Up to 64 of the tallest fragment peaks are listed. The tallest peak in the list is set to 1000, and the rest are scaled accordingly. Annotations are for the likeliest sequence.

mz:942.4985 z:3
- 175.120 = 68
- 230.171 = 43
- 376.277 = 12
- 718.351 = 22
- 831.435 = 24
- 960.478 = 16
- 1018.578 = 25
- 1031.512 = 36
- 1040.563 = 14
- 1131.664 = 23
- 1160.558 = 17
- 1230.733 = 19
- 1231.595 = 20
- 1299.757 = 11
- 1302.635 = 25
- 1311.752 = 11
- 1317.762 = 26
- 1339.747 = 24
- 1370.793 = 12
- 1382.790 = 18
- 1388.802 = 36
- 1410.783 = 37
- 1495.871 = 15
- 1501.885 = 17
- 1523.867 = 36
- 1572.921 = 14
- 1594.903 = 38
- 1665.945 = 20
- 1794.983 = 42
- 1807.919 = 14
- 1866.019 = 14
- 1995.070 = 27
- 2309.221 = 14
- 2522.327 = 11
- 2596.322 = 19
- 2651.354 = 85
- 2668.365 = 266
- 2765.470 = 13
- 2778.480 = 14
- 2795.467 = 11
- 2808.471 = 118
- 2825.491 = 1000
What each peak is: none made
First choice: unassigned

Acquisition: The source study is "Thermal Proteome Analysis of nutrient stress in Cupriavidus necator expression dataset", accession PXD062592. Organism of origin: Cupriavidus necator H16. Conditions of this sample: strain: H16; material: cells. The protease here was trypsin. Acquisition instrument: Q Exactive. Note that fragments of known charge are reported as if singly charged.